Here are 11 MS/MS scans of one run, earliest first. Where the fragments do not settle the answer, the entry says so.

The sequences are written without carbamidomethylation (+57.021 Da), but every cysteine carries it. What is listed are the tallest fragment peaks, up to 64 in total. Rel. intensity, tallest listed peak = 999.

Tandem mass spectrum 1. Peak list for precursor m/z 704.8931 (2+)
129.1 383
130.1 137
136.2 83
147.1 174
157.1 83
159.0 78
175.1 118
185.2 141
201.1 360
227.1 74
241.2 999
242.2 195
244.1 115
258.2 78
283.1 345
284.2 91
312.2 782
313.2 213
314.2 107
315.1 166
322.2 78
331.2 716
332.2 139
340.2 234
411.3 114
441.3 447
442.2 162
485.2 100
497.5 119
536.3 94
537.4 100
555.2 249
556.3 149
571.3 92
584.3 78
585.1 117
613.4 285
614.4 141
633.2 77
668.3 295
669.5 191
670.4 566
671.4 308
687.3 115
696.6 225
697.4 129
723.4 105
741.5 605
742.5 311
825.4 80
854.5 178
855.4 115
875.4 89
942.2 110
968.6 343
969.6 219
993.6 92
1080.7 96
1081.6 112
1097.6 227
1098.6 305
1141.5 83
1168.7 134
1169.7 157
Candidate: (fo)-VLAENLAGPGKPSK (90%)
Calculated monoisotopic mass: 1407.7722 Da
Mass error: -0.4 ppm
Protein match: Titin (TTN, Q8WZ42)
Matched peaks: 129.1 -> y1-H2O; 147.1 -> y1; 241.2 -> b2; 312.2 -> b3; 331.2 -> y3; 441.3 -> b4; 442.2 -> b4 iso1; 537.4 -> b5-H2O; 555.2 -> b5; 613.4 -> y6; 614.4 -> y6 iso1; 668.3 -> b6; 670.4 -> y7; 671.4 -> y7 iso1; 723.4 -> y8-H2O; 741.5 -> y8; 742.5 -> y8 iso1; 854.5 -> y9; 855.4 -> y9 iso1; 875.4 -> b9-H2O; 968.6 -> y10; 969.6 -> y10 iso1; 1097.6 -> y11; 1168.7 -> y12

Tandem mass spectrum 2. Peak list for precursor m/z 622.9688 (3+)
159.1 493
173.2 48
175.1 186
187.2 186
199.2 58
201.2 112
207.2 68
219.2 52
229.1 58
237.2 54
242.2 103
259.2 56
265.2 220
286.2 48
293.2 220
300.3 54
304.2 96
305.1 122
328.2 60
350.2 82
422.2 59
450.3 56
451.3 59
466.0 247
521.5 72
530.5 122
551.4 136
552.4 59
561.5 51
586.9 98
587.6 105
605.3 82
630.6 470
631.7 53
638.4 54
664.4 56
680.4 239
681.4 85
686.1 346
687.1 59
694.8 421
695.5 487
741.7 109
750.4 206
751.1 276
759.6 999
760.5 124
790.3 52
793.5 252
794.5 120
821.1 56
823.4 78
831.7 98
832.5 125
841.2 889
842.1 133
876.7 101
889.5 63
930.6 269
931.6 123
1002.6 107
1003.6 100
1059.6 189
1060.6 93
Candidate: N(deam)AYEESLEHLETFKR (90%)
Calculated monoisotopic mass: 1865.8796 Da
Mass error: +2.7 ppm
Matched peaks: 159.1 -> a2; 175.1 -> y1; 187.2 -> b2; 286.2 -> y2-NH3; 350.2 -> b3; 450.3 -> y3; 451.3 -> a4; 466.0 -> y7++; 521.5 -> y8-H2O++; 530.5 -> y8++; 551.4 -> y4; 552.4 -> y4 iso1; 586.9 -> y9++; 630.6 -> y10++; 680.4 -> y5; 681.4 -> y5 iso1; 686.1 -> y11-H2O++; 694.8 -> y11++; 750.4 -> y12-H2O++; 759.6 -> y12++; 790.3 -> b7-H2O; 793.5 -> y6; 794.5 -> y6 iso1; 841.2 -> y13++; 876.7 -> y14++; 930.6 -> y7; 931.6 -> y7 iso1; 1059.6 -> y8; 1060.6 -> y8 iso1

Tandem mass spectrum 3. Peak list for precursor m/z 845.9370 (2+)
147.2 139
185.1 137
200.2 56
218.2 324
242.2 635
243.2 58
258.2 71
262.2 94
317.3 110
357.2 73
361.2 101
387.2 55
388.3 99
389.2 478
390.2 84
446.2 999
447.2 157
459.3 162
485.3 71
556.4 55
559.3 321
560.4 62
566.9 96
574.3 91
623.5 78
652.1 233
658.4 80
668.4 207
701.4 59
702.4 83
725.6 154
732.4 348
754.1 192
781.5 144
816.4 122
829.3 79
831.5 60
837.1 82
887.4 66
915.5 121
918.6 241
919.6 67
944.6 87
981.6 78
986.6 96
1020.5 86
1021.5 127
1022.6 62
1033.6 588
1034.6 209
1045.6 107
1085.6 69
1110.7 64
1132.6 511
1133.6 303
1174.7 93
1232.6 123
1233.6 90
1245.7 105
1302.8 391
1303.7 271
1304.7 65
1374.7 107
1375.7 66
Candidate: (fo)-GVGFGLVDSEKDAAVAK (90%)
Calculated monoisotopic mass: 1689.8574 Da
Mass error: +1.2 ppm
Protein match: Calsequestrin-1 (CASQ1, P31415)
Matched peaks: 147.2 -> y1; 185.1 -> b2; 200.2 -> y2-H2O; 218.2 -> y2; 242.2 -> b3; 317.3 -> y3; 361.2 -> a4; 388.3 -> y4; 389.2 -> b4; 390.2 -> b4 iso1; 446.2 -> b5; 447.2 -> b5 iso1; 459.3 -> y5; 556.4 -> y6-H2O; 559.3 -> b6; 560.4 -> b6 iso1; 566.9 -> y11++; 574.3 -> y6; 623.5 -> y12++; 652.1 -> y13++; 658.4 -> b7; 702.4 -> y7; 725.6 -> y14++; 754.1 -> y15++; 831.5 -> y8; 837.1 -> precursor-H2O++; 918.6 -> y9; 919.6 -> y9 iso1; 1033.6 -> y10; 1034.6 -> y10 iso1; 1132.6 -> y11; 1133.6 -> y11 iso1; 1232.6 -> b12; 1233.6 -> b12 iso1; 1245.7 -> y12; 1302.8 -> y13; 1374.7 -> b14; 1375.7 -> b14 iso1

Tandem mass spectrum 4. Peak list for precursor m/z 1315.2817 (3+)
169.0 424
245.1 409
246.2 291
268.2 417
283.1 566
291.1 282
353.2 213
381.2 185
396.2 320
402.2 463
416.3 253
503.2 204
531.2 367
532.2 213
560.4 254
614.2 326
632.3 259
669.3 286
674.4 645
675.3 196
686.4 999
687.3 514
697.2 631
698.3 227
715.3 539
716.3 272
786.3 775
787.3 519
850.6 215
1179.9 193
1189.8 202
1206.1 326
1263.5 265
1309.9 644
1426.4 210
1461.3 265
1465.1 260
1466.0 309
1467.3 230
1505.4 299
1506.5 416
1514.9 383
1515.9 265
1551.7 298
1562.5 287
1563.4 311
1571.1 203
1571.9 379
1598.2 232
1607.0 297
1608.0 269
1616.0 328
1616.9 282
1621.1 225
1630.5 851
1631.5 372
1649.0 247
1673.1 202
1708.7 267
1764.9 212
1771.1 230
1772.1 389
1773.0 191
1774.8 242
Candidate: unidentified

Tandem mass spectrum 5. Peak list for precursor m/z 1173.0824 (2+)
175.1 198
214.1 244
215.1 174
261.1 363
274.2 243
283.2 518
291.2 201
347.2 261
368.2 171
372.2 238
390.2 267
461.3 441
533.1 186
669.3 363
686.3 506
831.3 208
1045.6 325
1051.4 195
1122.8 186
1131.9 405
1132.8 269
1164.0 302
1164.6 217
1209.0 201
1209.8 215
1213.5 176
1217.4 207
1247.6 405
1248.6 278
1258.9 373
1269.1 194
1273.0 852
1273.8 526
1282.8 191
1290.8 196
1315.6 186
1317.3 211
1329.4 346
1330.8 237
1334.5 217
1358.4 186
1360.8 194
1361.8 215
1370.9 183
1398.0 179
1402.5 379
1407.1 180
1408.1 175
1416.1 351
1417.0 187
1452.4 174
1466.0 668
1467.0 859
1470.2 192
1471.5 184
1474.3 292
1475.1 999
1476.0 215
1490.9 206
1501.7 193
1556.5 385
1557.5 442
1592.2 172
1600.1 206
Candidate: ENKNLQQEISDLTEQIAEGGK as its M+1 isotope (20%) or ENKN(deam)LQQEISDLTEQIAEGGK (10%) or ENKNLQ(deam)QEISDLTEQIAEGGK (10%) or EN(deam)KNLQQEISDLTEQIAEGGK (5%)
Matched peaks under the best match: 261.1 -> y3; 372.2 -> b3; 390.2 -> y4; 461.3 -> y5; 1045.6 -> y10; 1051.4 -> y19++; 1164.0 -> precursor-H2O++; 1247.6 -> y12; 1248.6 -> y12 iso1; 1360.8 -> y13

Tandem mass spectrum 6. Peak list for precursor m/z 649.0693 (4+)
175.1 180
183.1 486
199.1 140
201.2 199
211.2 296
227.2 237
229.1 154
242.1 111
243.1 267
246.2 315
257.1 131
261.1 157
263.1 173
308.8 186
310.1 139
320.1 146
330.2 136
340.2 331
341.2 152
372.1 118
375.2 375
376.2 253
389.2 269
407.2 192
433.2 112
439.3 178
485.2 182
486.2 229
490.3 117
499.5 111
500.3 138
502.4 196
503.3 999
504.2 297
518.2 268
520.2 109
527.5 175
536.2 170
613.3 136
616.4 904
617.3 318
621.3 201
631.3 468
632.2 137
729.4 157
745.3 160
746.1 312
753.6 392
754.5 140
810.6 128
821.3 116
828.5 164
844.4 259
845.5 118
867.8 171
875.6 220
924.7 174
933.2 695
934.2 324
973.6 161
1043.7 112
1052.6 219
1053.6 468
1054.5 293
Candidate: KKLETDISQMQ(deam)GEMEDILQEAR (70%) or KKLETDISQ(deam)MQGEMEDILQEAR (15%) or KKLETDISQMQGEMEDILQEAR as its M+1 isotope (10%)
Protein match: Myosin-2 (MYH2, Q9UKX2)
Matched peaks under the best match: 175.1 -> y1; 229.1 -> y2-NH3 or a2; 246.2 -> y2; 257.1 -> b2; 308.8 -> y5++; 375.2 -> y3; 486.2 -> y4-NH3; 499.5 -> b4; 503.3 -> y4; 504.2 -> y4 iso1; 616.4 -> y5; 617.3 -> y5 iso1; 729.4 -> y6; 828.5 -> b7; 844.4 -> y7; 845.5 -> y7 iso1; 875.6 -> b15++; 933.2 -> b16++; 973.6 -> y8; 1043.7 -> b9

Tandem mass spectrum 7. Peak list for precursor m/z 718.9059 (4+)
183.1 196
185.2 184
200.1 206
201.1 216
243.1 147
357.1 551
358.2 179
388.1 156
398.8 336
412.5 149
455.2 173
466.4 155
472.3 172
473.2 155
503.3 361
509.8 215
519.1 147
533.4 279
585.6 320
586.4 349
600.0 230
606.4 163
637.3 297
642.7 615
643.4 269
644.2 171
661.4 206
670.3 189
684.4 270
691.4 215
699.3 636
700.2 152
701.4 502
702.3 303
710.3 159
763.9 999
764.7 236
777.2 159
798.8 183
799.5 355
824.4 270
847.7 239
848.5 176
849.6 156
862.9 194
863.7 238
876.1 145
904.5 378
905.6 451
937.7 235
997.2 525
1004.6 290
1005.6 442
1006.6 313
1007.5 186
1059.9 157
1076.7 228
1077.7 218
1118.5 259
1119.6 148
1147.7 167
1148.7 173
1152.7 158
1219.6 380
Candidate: KGIIRPGTAFELLEAQAATGYVIDPIK as its M+1 isotope (75%)
Matched peaks: 243.1 -> y2-NH3; 357.1 -> y3; 358.2 -> y3 iso1; 412.5 -> b8++ or b4; 455.2 -> y4-NH3; 466.4 -> b13+++; 472.3 -> y4; 503.3 -> y9++; 585.6 -> y5; 642.7 -> b12++; 684.4 -> y6; 699.3 -> b13++; 763.9 -> b14++; 847.7 -> y7; 862.9 -> b16++; 904.5 -> y8; 1005.6 -> y9; 1006.6 -> y9 iso1; 1076.7 -> y10; 1147.7 -> y11; 1152.7 -> y22++ or b11-H2O

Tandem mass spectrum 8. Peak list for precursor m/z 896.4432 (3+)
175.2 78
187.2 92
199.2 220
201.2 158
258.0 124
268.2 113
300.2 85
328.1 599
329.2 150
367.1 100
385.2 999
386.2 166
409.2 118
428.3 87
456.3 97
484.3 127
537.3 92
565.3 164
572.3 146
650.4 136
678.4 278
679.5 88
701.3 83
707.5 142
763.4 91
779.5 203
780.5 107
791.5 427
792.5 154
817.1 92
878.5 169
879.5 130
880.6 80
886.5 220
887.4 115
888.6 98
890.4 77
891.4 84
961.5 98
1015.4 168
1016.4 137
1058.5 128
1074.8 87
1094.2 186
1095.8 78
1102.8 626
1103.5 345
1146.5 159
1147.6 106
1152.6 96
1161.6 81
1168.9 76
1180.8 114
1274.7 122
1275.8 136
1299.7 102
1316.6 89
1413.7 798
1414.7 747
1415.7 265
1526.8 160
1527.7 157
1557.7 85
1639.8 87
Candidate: (fo)-VAEGVPTTQHLLPGLMEGQEYSFR (90%)
Calculated monoisotopic mass: 2686.3061 Da
Mass error: +0.6 ppm
Protein match: Titin (TTN, Q8WZ42)
Matched peaks: 175.2 -> y1; 199.2 -> b2; 300.2 -> a3; 328.1 -> b3; 385.2 -> b4; 386.2 -> b4 iso1; 409.2 -> y3; 456.3 -> a5 or b9++; 484.3 -> b5; 572.3 -> y4; 701.3 -> y5; 707.5 -> y12++; 886.5 -> y7; 887.4 -> y7 iso1; 890.4 -> precursor-H2O+++; 1015.4 -> y8; 1016.4 -> y8 iso1; 1058.5 -> b20++; 1102.8 -> y19++; 1146.5 -> y9; 1147.6 -> y9 iso1; 1152.6 -> y20++; 1161.6 -> b11; 1180.8 -> y21++; 1274.7 -> b12; 1316.6 -> y11; 1413.7 -> y12; 1414.7 -> y12 iso1; 1526.8 -> y13; 1527.7 -> y13 iso1; 1639.8 -> y14

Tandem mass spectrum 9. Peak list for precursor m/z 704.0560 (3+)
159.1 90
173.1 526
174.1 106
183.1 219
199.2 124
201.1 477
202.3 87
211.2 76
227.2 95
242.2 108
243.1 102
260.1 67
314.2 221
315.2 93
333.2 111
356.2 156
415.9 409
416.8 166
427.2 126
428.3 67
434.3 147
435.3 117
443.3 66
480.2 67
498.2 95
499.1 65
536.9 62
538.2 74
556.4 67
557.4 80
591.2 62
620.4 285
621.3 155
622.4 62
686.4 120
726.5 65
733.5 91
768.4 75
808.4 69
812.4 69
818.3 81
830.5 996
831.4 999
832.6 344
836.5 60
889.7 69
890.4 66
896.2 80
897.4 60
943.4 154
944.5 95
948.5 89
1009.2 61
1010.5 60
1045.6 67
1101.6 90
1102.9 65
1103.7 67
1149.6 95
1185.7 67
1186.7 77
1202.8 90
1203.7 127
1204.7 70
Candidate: SIILESTYTGTLPISVTWK as its M+1 isotope (99%)
Calculated monoisotopic mass: 2108.1405 Da
Protein match: Titin (TTN, Q8WZ42)
Matched peaks: 159.1 -> W immonium; 173.1 -> a2; 183.1 -> b2-H2O; 201.1 -> b2; 314.2 -> b3; 333.2 -> y2; 415.9 -> y7++; 427.2 -> b4; 434.3 -> y3; 556.4 -> b5; 620.4 -> y5; 726.5 -> b7-H2O; 733.5 -> y6; 768.4 -> y14-H2O++; 812.4 -> y7-H2O; 830.5 -> y7; 1101.6 -> y10; 1185.7 -> y11-NH3; 1202.8 -> y11

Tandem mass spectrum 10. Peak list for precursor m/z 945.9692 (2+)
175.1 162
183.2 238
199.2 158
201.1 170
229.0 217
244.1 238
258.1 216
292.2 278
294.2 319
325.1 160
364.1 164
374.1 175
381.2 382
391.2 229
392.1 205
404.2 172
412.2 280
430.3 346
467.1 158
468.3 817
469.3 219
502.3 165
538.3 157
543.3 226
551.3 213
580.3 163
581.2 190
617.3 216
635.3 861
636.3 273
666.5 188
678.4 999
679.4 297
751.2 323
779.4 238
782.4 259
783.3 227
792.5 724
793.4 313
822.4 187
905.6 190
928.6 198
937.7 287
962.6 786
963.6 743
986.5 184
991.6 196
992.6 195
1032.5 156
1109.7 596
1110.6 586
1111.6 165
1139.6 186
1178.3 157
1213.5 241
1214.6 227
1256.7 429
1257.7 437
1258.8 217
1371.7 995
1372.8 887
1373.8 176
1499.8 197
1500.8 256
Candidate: (fo)-EAYKDFFGINPISSFK (45%)
Matched peaks: 201.1 -> a2; 229.0 -> b2; 294.2 -> y2; 374.1 -> b3-H2O; 381.2 -> y3; 392.1 -> b3; 468.3 -> y4; 469.3 -> y4 iso1; 502.3 -> b4-H2O; 581.2 -> y5; 617.3 -> b5-H2O; 635.3 -> b5; 636.3 -> b5 iso1; 678.4 -> y6; 679.4 -> y6 iso1; 782.4 -> b6; 792.5 -> y7; 793.4 -> y7 iso1; 905.6 -> y8; 962.6 -> y9; 986.5 -> b8; 1109.7 -> y10; 1213.5 -> b10; 1214.6 -> b10 iso1; 1256.7 -> y11; 1371.7 -> y12; 1372.8 -> y12 iso1; 1499.8 -> y13

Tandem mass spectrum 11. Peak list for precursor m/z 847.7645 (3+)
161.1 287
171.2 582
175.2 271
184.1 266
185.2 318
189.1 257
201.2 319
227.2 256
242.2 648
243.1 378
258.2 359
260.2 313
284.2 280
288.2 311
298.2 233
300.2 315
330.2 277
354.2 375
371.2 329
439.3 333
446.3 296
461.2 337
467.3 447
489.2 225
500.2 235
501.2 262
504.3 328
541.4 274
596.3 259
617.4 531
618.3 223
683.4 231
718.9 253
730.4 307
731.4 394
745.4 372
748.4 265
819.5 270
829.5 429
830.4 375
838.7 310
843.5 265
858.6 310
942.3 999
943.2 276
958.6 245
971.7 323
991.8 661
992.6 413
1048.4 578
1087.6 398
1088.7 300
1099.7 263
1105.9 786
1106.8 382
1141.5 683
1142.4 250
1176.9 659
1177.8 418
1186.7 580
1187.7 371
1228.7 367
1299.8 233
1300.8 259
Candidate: TSAADLVTETDHLVEDLIISELR as its M+1 isotope (55%)
Matched peaks: 161.1 -> a2; 175.2 -> y1; 189.1 -> b2; 242.2 -> b3-H2O; 260.2 -> b3; 288.2 -> y2; 446.3 -> b5; 504.3 -> y4; 541.4 -> b6-H2O; 617.4 -> y5; 618.3 -> y5 iso1; 718.9 -> y12++; 730.4 -> y6; 843.5 -> y7; 942.3 -> y16++; 958.6 -> y8; 991.8 -> y17++; 1048.4 -> y18++; 1087.6 -> y9; 1088.7 -> y9 iso1; 1105.9 -> y19++; 1141.5 -> y20++; 1176.9 -> y21++; 1186.7 -> y10; 1187.7 -> y10 iso1; 1299.8 -> y11

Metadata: The sample material stems from Homo sapiens. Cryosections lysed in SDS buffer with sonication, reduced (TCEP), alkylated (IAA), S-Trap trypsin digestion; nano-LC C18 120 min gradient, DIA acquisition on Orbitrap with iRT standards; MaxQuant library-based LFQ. The sample: material: skeletal muscle biopsy; clinical group: healthy (no neuromuscular disorder); extract: whole tissue protein lysate, tryptic digest. Protease: trypsin. Acquired on Orbitrap Fusion Lumos with HCD. Fragment masses are of low resolution, good to about 0.5 m/z.